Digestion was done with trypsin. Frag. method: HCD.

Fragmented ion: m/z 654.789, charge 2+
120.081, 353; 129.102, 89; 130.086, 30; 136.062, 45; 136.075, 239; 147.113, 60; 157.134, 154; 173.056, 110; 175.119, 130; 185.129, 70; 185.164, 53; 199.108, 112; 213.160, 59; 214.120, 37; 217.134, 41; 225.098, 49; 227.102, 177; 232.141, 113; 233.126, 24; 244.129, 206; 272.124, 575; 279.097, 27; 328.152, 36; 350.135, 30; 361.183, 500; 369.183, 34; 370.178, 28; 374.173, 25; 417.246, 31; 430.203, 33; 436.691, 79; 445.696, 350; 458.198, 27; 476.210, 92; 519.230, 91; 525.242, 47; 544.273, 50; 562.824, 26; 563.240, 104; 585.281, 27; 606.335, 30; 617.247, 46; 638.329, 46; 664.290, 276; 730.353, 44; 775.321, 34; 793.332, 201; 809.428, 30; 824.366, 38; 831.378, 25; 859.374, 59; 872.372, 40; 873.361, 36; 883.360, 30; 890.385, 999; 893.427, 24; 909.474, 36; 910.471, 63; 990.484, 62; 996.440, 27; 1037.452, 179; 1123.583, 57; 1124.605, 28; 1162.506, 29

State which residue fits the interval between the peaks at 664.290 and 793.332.
The distance between the peaks is 129.042, which fits the residue mass of glutamate (E), 129.043.

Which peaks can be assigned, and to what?
y1 +R 175.119; y2 +G 232.141; y3 +E 361.183; y4 +N(+0.98) 476.210; y5 +S 563.240; y6 +T 664.290; y7 +E 793.332; y8 +P 890.385; y8^2+ 445.696; y9 +F 1037.452; y9^2+ 519.230; b2 +DG 173.056; b3 +V 272.124; y4-H2O 458.198; y7-H2O 775.321; y8-H2O 872.372; y8-NH3 873.361; y8-H2O^2+ 436.691; a3 244.129; int. PE-CO 199.108; int. PE 227.102; int. PET 328.152; int. FPE 374.173; Imm-F 120.081

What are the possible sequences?
DGVFPETSN(+0.98)EGR
Posterior probability: 99%

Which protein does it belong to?
Photosystem I reaction center subunit II (psaD, A0A0R6LUL9, Undaria pinnatifida), residues 99 to 110; the same sequence is also encoded elsewhere (other genes: 1).